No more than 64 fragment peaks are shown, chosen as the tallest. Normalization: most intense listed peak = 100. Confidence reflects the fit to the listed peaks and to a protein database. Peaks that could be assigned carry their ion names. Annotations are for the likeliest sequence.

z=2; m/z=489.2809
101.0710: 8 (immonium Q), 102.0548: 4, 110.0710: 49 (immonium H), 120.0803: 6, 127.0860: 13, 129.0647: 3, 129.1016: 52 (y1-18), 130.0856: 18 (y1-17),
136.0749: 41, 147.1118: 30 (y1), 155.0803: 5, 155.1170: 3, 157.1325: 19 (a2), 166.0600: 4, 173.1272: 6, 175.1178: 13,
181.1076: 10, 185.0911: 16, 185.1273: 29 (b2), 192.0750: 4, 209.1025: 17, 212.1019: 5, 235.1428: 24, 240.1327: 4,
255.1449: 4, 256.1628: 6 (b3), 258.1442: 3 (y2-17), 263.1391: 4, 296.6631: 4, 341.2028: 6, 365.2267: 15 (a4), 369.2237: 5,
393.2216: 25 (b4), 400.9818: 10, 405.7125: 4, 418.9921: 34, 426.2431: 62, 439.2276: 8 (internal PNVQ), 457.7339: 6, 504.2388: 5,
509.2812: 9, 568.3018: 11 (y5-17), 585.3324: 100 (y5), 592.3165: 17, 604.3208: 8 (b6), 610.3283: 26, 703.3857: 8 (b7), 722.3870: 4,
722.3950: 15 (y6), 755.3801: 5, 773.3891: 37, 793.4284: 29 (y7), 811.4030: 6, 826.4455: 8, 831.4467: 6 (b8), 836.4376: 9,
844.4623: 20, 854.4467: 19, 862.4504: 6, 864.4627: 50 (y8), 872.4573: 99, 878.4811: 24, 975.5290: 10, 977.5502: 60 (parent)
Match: IAAHPNVQK
Confidence in the match: confident, 99%
Modified residues: none; Share of listed intensity explained: 47%; Taxon: Homo sapiens; Observed mass: 976.547 Da

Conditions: This sample is of Homo sapiens origin. Proteolysis was carried out with trypsin. Spectrometer: Q Exactive. Multiply charged fragments may be listed at their singly charged m/z, since the data were charge-deconvoluted.